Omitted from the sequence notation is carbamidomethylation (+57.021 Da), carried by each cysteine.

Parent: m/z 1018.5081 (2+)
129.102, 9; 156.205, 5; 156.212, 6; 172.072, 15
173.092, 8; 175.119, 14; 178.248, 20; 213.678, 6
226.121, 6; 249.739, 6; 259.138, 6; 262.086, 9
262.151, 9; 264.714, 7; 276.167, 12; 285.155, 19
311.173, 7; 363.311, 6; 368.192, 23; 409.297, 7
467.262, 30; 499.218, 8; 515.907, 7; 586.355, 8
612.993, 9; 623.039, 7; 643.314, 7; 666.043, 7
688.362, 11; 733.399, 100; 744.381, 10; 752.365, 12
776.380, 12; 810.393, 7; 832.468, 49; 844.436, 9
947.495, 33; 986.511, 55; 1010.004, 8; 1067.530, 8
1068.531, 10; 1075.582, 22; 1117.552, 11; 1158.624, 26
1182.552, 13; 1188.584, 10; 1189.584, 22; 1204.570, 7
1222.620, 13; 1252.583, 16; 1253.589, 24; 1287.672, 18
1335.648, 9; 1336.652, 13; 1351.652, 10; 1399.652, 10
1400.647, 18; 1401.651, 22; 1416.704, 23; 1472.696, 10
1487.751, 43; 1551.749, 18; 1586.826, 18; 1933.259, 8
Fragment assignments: y(1) 175.119; y(2) 262.151; y(6) 733.399; y(7) 832.468; y(8) 947.495; y(9) 1075.582; y(10) 1222.620; y(13) 1551.749; y(13)(2+) 776.380; b(2) 172.072; b(3) 285.155; y(10)-CH4SO 1158.624; y(11)-CH4SO 1287.672; y(12)-CH4SO 1416.704; y(13)-CH4SO 1487.751; y(13)-CH4SO(2+) 744.381; y(14)-CH4SO 1586.826; b(4)-H2O 368.192; b(5)-H2O 467.262; b(12)-H2O(2+) 643.314; parent-CH4SO(2+) 986.511; parent-NH3(2+) 1010.004
Proposed sequence: GNLTVAEEM[+15.9949]KDVPFNISR
Conf.: very strong, 99%
Not ruled out: nothing close
Formula: C87H142N24O30S; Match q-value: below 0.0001; Measured neutral mass: 2035.002 Da; Order taken from the database: G1-N2, T4-V5, A6-E8, P13-I16

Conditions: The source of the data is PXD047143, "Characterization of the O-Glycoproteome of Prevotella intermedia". Organism: Prevotella intermedia ATCC 25611 = DSM 20706. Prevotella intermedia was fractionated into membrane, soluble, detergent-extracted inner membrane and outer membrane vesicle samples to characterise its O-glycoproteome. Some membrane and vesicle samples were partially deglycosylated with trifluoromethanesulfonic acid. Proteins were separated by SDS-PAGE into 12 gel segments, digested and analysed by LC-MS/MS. The enzyme used for digestion was trypsin. Acquisition was done on Orbitrap Fusion Lumos.